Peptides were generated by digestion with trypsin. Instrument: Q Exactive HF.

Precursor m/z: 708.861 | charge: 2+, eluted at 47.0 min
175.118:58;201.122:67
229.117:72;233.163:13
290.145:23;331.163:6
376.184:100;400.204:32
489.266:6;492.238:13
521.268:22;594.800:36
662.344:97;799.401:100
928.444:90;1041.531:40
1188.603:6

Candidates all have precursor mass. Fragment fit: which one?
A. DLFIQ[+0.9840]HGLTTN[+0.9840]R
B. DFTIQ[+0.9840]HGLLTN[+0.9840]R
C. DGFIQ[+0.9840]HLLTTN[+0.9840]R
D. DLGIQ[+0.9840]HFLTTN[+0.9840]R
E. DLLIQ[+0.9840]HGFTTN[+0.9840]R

Answer: A (DLFIQ[+0.9840]HGLTTN[+0.9840]R). The b and y ions that match come to 14 for A, 2 for B, 3 for C, 6 for D and 6 for E.

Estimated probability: 0.99
Annotation: [(175.12, "y1+"), (201.12, "a2+"), (229.12, "b2+"), (290.15, "y2+"), (376.18, "b3+"), (400.20, "y7++"), (489.27, "b4+"), (492.24, "y4+"), (521.27, "y9++"), (594.80, "y10++"), (662.34, "y6+"), (799.40, "y7+"), (928.44, "y8+"), (1041.53, "y9+"), (1188.60, "y10+")]